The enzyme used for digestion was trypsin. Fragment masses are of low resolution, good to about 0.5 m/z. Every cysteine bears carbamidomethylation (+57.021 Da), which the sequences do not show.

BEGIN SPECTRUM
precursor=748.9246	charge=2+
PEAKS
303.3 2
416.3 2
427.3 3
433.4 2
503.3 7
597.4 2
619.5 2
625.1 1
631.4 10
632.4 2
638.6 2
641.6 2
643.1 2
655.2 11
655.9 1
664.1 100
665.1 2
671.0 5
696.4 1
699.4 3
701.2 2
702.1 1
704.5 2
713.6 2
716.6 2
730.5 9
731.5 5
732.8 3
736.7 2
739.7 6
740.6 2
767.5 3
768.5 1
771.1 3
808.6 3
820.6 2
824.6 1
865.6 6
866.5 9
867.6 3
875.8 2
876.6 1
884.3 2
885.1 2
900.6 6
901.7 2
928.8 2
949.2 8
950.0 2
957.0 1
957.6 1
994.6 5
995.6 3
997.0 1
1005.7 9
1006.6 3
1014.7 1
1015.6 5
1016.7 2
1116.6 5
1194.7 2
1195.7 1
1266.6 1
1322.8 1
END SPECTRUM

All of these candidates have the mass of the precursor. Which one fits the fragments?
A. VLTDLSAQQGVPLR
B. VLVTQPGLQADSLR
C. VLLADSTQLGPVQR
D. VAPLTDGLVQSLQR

Selected: D, VAPLTDGLVQSLQR. Totals of matched b and y ions: 4 for A, 6 for B, 5 for C and 16 for D.

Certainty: 0.99
Matched peaks:
y12(2+)	664.1
y12-H2O(2+)	655.2
y5	631.4
b9	866.5
y6	730.5
y4	503.3
y8	900.6
b10	994.6
y9	1015.6
y6 isotope	731.5
y10	1116.6
y13(2+)	699.4
b9 isotope	867.6
b8	767.5
b10 isotope	995.6
b6	597.4
y8 isotope	901.7
y3	416.3
y5 isotope	632.4
b12	1194.7
y9 isotope	1016.7
b8 isotope	768.5
b13	1322.8
b12 isotope	1195.7